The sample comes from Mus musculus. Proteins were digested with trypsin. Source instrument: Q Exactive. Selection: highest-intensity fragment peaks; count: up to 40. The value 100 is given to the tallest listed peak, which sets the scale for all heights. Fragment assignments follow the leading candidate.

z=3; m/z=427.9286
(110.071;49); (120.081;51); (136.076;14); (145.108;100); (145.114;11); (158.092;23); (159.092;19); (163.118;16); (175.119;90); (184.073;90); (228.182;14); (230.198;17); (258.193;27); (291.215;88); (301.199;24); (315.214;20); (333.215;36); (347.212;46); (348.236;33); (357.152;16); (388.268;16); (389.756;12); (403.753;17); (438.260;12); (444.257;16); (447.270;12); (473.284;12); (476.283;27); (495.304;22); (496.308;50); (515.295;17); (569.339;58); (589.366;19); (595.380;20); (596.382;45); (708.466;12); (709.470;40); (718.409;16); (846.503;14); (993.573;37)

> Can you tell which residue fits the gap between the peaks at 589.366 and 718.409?
Gap of 129.043 observed, consistent with residue mass 129.043 for glutamate (E).

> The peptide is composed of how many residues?
8 residues long.

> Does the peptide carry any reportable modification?
Yes, this peptide carries an iTRAQ 4-plex tag on the N-terminus and an iTRAQ 4-plex tag on K2.

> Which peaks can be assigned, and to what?
175.119 [y1+] | 476.283 [y4+] | 589.366 [y5+] | 718.409 [y6+] | 347.212 [b3++] | 403.753 [b4++] | 447.270 [b5++] | 158.092 [y1-NH3+] | 438.260 [b5-H2O++] | 120.081 [imm(F)] | 145.108 [cleaved tag]

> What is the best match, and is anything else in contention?
1. [iTRAQ4plex]-FK[iTRAQ4plex]ELSTLR (very strong, 99%)

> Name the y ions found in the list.
y1, y4, y5 and y6.

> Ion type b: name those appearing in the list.
b3, b4 and b5.

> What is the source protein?
Spectrin alpha chain, non-erythrocytic 1 (Sptan1, P16546), residues 29 to 36.